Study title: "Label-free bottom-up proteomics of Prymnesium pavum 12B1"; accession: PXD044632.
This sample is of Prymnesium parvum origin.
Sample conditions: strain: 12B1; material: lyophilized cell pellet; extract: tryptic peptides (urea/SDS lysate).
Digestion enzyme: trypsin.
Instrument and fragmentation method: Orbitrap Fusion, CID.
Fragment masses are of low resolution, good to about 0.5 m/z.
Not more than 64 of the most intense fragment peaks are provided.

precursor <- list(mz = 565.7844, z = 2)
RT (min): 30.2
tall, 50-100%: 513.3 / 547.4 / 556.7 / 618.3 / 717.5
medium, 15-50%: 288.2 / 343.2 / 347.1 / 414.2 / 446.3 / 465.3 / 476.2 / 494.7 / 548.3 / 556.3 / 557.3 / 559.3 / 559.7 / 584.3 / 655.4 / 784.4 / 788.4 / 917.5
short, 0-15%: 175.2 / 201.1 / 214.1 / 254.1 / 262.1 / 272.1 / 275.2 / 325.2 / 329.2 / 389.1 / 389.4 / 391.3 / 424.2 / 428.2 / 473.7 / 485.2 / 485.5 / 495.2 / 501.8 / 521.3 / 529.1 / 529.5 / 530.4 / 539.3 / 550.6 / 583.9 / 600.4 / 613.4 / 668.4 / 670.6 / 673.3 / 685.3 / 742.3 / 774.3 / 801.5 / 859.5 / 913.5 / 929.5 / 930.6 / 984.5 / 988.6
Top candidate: AAAEAVAAEEAK - 99%
Formula: C47H79N13O19
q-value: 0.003
Measured neutral mass: 1129.554 Da
Marked peaks: y2-NH3 at 201.1 | b3 at 214.1 | b4-H2O at 325.2 | y3-H2O at 329.2 | b4 at 343.2 | y3 at 347.1 | b5 at 414.2 | y4 at 476.2 | y10++ at 494.7 | b6 at 513.3 | y11-H2O++ at 521.3 | y5 at 547.4 | y5 M+1 at 548.3 | p-H2O++ at 556.7 | b7 at 584.3 | y6-H2O at 600.4 | y6 at 618.3 | b8 at 655.4 | y7 at 717.5 | b9 at 784.4 | y8 at 788.4 | b10 at 913.5 | y9 at 917.5 | b11 at 984.5 | y10 at 988.6